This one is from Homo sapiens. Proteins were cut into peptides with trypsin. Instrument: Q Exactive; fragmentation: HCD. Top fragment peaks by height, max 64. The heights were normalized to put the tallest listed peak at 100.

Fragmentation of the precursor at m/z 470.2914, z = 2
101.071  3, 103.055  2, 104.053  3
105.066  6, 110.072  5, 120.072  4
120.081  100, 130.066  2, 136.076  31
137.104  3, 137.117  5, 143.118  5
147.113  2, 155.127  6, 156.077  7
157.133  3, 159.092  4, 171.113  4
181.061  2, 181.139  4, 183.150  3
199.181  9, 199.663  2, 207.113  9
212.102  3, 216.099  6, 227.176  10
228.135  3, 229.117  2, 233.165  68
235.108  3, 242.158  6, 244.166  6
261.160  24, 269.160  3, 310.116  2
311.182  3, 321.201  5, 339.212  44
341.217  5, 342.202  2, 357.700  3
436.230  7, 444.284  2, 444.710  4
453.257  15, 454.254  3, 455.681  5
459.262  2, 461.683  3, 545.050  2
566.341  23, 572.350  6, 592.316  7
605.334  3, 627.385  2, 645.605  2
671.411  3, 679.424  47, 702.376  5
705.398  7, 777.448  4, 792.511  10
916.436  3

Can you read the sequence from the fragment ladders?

The neutral mass of the precursor (m/z 470.2914, 2+) is 938.568 Da.

y ladder from the C-terminus, baseline water + proton = 19.018:
y1 155.127: +136.109 = K(+8.01)
y2 242.158: +87.031 = S
y3 339.212: +97.054 = P
y4 453.257: +114.045 = N
y5 566.341: +113.084 = L/I
y6 679.424: +113.083 = L/I
y7 792.511: +113.087 = L/I
Going from the last y ion to the whole peptide (MH+): 147.06 = F

Record: peptide FLILNPSK[+8.0142], matched; mass 938.568 Da, calculated. The mass differences alone cannot distinguish L from I.

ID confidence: high, 99%
Annotated peaks: 120.081 imm(F), 137.117 y1-H2O, 155.127 y1, 199.181 internal LI-CO, 212.102 internal NP, 227.176 internal LI, 228.135 internal LN, 233.165 a2, 242.158 y2, 261.160 b2, 321.201 y3-H2O, 339.212 y3, 341.217 internal ILN, 436.230 y4-NH3, 453.257 y4, 566.341 y5, 679.424 y6, 792.511 y7